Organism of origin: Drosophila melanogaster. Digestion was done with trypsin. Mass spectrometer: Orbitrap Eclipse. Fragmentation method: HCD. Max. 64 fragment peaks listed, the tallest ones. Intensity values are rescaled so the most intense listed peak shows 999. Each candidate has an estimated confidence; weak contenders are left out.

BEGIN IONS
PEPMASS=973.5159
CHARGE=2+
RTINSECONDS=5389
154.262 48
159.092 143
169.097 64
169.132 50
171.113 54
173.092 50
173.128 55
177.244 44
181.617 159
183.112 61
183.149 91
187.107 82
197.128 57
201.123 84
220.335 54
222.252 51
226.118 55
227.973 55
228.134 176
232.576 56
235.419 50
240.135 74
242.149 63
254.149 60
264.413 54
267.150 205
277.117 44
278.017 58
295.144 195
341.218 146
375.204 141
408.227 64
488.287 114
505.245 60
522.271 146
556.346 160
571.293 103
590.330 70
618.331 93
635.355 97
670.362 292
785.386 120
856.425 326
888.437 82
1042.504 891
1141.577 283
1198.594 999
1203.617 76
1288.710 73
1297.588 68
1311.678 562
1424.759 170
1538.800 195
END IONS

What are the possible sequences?
FFINLLGVWADVGGGGPAR (99%)

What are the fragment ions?
1198.594,y13
1042.504,y11
1311.678,y14
856.425,y10
670.362,y8
1141.577,y12
267.150,a2
295.144,b2
1538.800,y16
228.134,internal IN
1424.759,y15
522.271,b4
341.218,internal INL
159.092,imm(W)
375.204,internal FIN
785.386,y9
488.287,internal FINL
571.293,y7
635.355,b5
618.331,b5-17
408.227,b3
169.097,internal PA
505.245,b4-17
226.118,internal GPA
171.113,internal LG

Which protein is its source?
DSec61alpha (Sec61alpha, Q8STG9), residues 316 to 334; number of other genes with the same peptide: 1.

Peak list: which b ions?
b2, b3, b4 and b5.